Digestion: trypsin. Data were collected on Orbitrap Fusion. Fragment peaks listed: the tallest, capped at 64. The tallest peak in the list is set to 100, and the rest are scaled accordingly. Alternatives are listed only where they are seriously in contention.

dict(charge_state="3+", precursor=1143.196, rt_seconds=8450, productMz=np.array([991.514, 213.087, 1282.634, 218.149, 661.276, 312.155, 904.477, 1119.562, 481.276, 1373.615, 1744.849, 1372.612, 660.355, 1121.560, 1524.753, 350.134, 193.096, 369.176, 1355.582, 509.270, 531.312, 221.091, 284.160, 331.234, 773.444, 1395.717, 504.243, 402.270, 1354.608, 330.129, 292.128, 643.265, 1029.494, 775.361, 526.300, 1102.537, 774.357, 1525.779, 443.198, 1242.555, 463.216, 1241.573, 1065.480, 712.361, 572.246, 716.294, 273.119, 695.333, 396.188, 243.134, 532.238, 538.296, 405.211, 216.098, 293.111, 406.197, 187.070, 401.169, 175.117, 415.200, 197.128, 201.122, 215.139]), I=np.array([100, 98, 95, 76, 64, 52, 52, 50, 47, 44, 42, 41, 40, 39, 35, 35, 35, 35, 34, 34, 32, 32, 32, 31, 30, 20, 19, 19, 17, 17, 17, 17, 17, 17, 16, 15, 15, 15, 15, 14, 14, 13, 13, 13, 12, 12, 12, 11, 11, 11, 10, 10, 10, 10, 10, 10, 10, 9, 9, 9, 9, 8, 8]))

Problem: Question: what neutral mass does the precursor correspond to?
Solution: 3426.566 Da, which is the difference m/z − 1.00728 multiplied by 3.

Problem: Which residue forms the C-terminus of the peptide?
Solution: Lysine, written K.

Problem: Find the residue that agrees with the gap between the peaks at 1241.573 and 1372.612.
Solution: The gap comes to 131.039. The residue that fits is methionine (M), residue mass 131.040.

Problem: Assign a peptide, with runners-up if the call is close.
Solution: GAGNLLGEEQSGQMPDVGYELYQSMLEEAIAK
Chance of being right: 90%

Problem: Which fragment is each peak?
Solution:
int. GE 187.070
int. GY-CO 193.096
y2-NH3 201.122
int. PD 213.087
int. EL-CO 215.139
int. QS 216.098
y2 218.149
int. GY 221.091
int. EL 243.134
int. QSG 273.119
int. YQ 292.128
int. YE 293.111
int. PDV 312.155
int. EEA 330.129
y3 331.234
int. GYE 350.134
int. PDVG 369.176
b5-NH3 396.188
y4 402.270
int. LYQ 405.211
int. YEL 406.197
int. MPDV 443.198
int. GYEL 463.216
b6-NH3 509.270
b6 526.300
y5 531.312
int. PDVGY 532.238
y6 660.355
int. PDVGYE 661.276
b8-NH3 695.333
b8 712.361
y7 773.444
y8 904.477
y9 991.514
y10-NH3 1102.537
y10 1119.562
b13 1241.573
y11 1282.634
b14-H2O 1354.608
b14-NH3 1355.582
b14 1372.612
b14 isotope 1373.615
y12 1395.717
y13 1524.753
y15 1744.849